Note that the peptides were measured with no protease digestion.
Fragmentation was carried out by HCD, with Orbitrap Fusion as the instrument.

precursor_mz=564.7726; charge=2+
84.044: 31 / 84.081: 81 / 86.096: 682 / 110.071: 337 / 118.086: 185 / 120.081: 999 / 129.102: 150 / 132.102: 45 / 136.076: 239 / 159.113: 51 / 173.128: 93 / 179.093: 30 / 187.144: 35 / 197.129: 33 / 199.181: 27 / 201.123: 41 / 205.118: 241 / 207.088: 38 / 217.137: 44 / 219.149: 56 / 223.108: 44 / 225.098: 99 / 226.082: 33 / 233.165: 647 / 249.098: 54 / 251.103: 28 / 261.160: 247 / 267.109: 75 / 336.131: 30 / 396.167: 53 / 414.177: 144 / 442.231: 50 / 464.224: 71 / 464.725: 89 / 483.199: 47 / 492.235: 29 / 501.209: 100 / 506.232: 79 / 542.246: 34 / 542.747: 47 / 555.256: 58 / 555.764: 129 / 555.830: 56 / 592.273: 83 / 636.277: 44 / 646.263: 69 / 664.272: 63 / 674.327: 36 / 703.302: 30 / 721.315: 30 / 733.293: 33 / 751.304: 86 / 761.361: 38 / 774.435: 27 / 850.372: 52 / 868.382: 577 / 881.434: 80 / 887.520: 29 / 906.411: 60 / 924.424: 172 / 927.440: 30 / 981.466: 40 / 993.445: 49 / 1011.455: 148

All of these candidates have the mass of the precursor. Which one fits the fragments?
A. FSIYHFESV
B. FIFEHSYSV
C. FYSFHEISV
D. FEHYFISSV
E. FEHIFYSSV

Answer: B, FIFEHSYSV. Matches (b and y ions) = 6 for A, 12 for B, 6 for C, 7 for D and 8 for E.

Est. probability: 0.99
Fragment matches: 84.044 imm(E-18), 86.096 imm(L/I), 110.071 imm(H), 118.086 y_1, 120.081 imm(F), 136.076 imm(Y), 205.118 y_2, 207.088 internal HS-18, 223.108 internal SY-28, 225.098 internal HS, 233.165 a_2, 249.098 internal EH-18, 251.103 internal SY, 261.160 b_2, 267.109 internal EH, 396.167 internal FEH-18, 414.177 internal FEH, 501.209 internal FEHS, 506.232 b_8^2+, 555.764 precursor-18^2+, 592.273 y_5, 674.327 b_5, 703.302 y_6-18, 721.315 y_6, 761.361 b_6, 850.372 y_7-18, 868.382 y_7, 906.411 b_7-18, 924.424 b_7, 981.466 y_8, 993.445 b_8-18, 1011.455 b_8